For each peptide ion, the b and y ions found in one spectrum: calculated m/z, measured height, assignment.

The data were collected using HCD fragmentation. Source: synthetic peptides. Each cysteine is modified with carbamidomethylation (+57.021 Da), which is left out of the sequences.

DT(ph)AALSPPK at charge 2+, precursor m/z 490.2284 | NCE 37
147.113	130	y1
244.166	350	y2
271.171	10	y5²⁺
297.048	20	b2
341.218	999	y3
368.085	30	b3
428.250	320	y4
439.122	10	b4
541.334	110	y5
612.372	280	y6
683.409	90	y7

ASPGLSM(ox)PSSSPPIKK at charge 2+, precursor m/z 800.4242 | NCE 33
147.113	70	y1
159.076	30	b2
275.208	120	y2
313.151	70	b4
426.235	60	b5
470.777	20	y9²⁺
485.345	40	y4
544.294	10	y10²⁺
582.397	280	y5
587.810	20	y11²⁺
644.352	20	y12²⁺
660.302	60	b7
669.429	40	y6
672.863	30	y13²⁺
721.390	999	y14²⁺
756.461	30	y7
764.906	50	y15²⁺
843.493	20	y8
940.546	559	y9
1018.451	10	b11
1087.582	70	y10
1174.614	150	y11
1287.698	20	y12
1344.719	30	y13
1441.772	10	y14

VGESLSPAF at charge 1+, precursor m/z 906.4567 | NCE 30
157.097	100	b2
166.086	30	y1
237.123	140	y2
286.140	100	b3
334.176	999	y3
373.172	120	b4
421.208	599	y4
486.256	50	b5
573.288	140	b6

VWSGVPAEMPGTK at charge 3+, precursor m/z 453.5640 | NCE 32
147.113	549	y1
201.621	200	y4²⁺
248.160	110	y2
286.155	200	b2
305.182	100	y3
402.235	999	y4
415.707	629	y8²⁺
430.208	490	b4
529.277	769	b5
533.275	839	y5
662.318	360	y6
697.367	140	b7
733.355	509	y7
830.408	220	y8

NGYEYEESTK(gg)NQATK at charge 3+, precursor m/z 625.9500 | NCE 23
147.113	50	y1
172.072	180	b2
248.160	60	y2
319.198	50	y3
335.135	240	b3
402.222	50	y6²⁺
447.256	30	y4
452.746	50	y7²⁺
464.178	60	b4
496.262	120	y8²⁺
560.783	90	y9²⁺
561.299	170	y5
625.305	999	y10²⁺
627.241	20	b5
706.836	669	y11²⁺
756.284	10	b6
771.358	859	y12²⁺
803.437	50	y6
852.889	500	y13²⁺
881.400	400	y14²⁺
885.326	10	b7
904.485	40	y7
991.517	80	y8
1120.559	40	y9
1249.602	20	y10

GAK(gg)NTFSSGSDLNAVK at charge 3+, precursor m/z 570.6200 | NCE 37
129.066	270	b2
147.113	529	y1
246.181	320	y2
293.651	50	b5²⁺
317.218	410	y3
371.204	599	b3
410.701	30	b7²⁺
431.261	599	y4
485.247	210	b4
544.345	699	y5
586.294	549	b5
640.299	90	b12²⁺
659.372	450	y6
670.328	40	y13²⁺
733.363	140	b6
746.404	500	y7
803.426	999	y8
820.395	40	b7
890.458	619	y9
907.427	30	b8
977.490	689	y10
1124.558	30	y11

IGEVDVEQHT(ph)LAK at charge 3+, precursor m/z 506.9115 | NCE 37
147.113	999	y1
171.113	400	b2
218.150	450	y2
300.155	110	b3
331.234	100	y3
503.242	90	y8²⁺
610.290	100	y10²⁺
649.307	90	y5
703.322	190	y12²⁺
906.408	110	y7
1120.503	180	y9

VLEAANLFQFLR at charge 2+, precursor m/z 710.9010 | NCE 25
175.119	240	y1
213.160	999	b2
288.203	160	y2
342.202	430	b3
413.239	230	b4
435.271	300	y3
469.266	20	y7²⁺
484.277	160	b5
504.785	20	y8²⁺
540.303	20	y9²⁺
563.330	310	y4
598.320	70	b6
604.825	120	y10²⁺
661.367	90	y11²⁺
710.398	629	y5
711.404	430	b7
823.482	170	y6
858.472	20	b8
937.525	360	y7
986.531	20	b9
1008.562	300	y8
1079.600	310	y9
1133.599	10	b10
1208.642	380	y10
1246.683	10	b11
1321.726	20	y11

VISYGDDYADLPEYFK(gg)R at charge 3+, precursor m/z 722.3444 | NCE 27
175.119	80	y1
213.160	240	b2
300.192	40	b3
417.257	70	y2
477.246	460	y6²⁺
533.788	40	y7²⁺
564.325	100	y3
591.301	30	y8²⁺
708.351	30	y10²⁺
727.389	140	y4
823.378	20	y12²⁺
851.889	90	y13²⁺
856.431	90	y5
913.394	30	b8
933.421	40	y14²⁺
953.484	999	y6
976.937	220	y15²⁺
1033.479	20	y16²⁺
1066.568	130	y7
1099.458	120	b10
1181.595	140	y8
1252.632	90	y9
1415.695	30	y10

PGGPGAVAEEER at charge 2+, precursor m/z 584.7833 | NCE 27
155.081	300	b2
175.119	140	y1
212.103	490	b3
304.162	330	y2
309.156	60	b4
366.177	170	b5
433.204	160	y3
437.214	659	b6
479.235	699	y9²⁺
507.746	689	y10²⁺
536.283	470	b7
562.247	250	y4
607.320	70	b8
633.284	959	y5
732.352	999	y6
736.362	70	b9
803.389	290	y7
860.411	260	y8
865.405	180	b10
957.464	519	y9
994.448	60	b11
1014.485	450	y10
1071.506	639	y11

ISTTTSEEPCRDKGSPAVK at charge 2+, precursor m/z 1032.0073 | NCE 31
246.181	222	y2
414.271	999	y4
501.303	111	y5
558.325	444	y6
672.340	111	y12²⁺
686.420	444	y7
825.375	111	b15²⁺
881.425	111	y16²⁺
909.420	111	b17²⁺
931.949	222	y17²⁺
958.955	555	b18²⁺
975.465	333	y18²⁺
1214.631	666	y11
1343.674	222	y12
1377.595	333	b12
1505.690	222	b13
1559.748	222	y14
1649.744	333	b15

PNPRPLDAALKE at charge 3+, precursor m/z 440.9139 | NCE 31
148.060	460	y1
212.103	549	b2
233.132	30	b4²⁺
276.155	629	y2
338.200	50	b6²⁺
389.239	120	y3
395.714	70	b7²⁺
431.233	170	b8²⁺
460.277	50	y4
465.257	40	b4
466.751	130	b9²⁺
523.293	50	b10²⁺
531.314	120	y5
555.319	999	y10²⁺
612.341	330	y11²⁺
646.341	60	y6
790.421	60	b7
856.477	40	y8
861.458	80	b8
932.495	300	b9
1045.579	80	b10